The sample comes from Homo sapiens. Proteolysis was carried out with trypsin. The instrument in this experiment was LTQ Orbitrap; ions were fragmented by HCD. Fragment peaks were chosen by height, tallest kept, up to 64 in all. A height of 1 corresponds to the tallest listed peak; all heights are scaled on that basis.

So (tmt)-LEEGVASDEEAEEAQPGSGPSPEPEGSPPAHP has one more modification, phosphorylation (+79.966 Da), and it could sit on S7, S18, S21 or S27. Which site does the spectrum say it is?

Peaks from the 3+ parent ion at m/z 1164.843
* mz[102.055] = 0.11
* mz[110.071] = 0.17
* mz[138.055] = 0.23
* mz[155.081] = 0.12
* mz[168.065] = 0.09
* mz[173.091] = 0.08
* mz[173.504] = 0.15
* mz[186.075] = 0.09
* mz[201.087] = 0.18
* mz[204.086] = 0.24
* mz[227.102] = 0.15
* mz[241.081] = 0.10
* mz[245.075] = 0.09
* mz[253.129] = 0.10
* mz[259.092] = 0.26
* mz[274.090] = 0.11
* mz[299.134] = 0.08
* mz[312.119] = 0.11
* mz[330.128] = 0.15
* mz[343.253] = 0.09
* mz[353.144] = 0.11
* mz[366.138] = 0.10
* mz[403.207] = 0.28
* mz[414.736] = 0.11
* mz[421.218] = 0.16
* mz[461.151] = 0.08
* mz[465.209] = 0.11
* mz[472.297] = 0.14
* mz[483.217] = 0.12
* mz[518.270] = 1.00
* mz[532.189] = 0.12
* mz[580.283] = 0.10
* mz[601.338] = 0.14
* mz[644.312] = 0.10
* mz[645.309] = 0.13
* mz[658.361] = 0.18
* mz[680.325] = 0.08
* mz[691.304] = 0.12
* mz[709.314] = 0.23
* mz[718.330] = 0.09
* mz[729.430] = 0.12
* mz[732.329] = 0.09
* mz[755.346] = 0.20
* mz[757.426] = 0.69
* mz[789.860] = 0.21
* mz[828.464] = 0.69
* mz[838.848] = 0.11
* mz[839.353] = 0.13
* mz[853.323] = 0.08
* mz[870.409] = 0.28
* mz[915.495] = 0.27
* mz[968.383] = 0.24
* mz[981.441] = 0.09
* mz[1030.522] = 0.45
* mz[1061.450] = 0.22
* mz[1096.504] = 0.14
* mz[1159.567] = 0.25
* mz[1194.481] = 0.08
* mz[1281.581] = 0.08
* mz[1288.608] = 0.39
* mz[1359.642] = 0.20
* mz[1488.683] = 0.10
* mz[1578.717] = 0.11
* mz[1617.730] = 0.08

Compatible with y9 at 968.383 and y11 at 1194.481: S27. Not compatible: S21. S27 accounts for y9 at 968.383 and y11 at 1194.481, which S18 cannot do. On the basis of b7 at 915.495, b8 at 1030.522 and b10 at 1288.608, the site that fits is S27, not S7. The residue carrying it is S27: (tmt)-LEEGVASDEEAEEAQPGSGPSPEPEGS(ph)PPAHP.

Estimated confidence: firm
Labelled peaks: 253.129 [y2]; 421.218 [y4]; 518.270 [y5]; 968.383 [y9]; 1194.481 [y11]; 838.848 [y17^2]; 343.253 [b1]; 472.297 [b2]; 601.338 [b3]; 658.361 [b4]; 757.426 [b5]; 828.464 [b6]; 915.495 [b7]; 1030.522 [b8]; 1159.567 [b9]; 1288.608 [b10]; 1359.642 [b11]; 1488.683 [b12]; 1617.730 [b13]; 403.207 [y4-H2O]; 644.312 [y7-H3PO4]; 853.323 [y8-H2O]; 870.409 [y9-H3PO4]; 1096.504 [y11-H3PO4]; 1578.717 [y17-H3PO4]; 789.860 [y17-H3PO4^2]; 729.430 [a5]; 155.081 [PG internal]; 173.091 [EA-CO internal]; 201.087 [EA internal]; 227.102 [PE internal]; 241.081 [EE-H2O internal]; 245.075 [DE internal]; 259.092 [EE internal]; 299.134 [PGSG internal]; 312.119 [EEA-H2O internal]; 330.128 [EEA internal]; 461.151 [SDEE internal]; 483.217 [PGSGPS internal]; 102.055 [immonium E]; 110.071 [immonium H]; 839.353 [y17^2 13C]